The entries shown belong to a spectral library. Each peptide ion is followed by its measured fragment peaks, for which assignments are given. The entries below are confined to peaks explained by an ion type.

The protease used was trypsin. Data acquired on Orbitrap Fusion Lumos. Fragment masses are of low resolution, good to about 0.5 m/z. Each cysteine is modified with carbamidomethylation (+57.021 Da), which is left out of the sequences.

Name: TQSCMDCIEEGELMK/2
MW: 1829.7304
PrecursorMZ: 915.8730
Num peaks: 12
129.2 266 y1-H2O
147.1 423 y1
212.2 224 b2-H2O
230.2 999 b2
278.2 479 y2
300.3 117 b3-NH3
391.2 236 y3
520.2 110 y4
577.2 341 y5
705.1 133 b6-H2O
706.4 256 y6
835.3 391 y7
ID confidence: 99%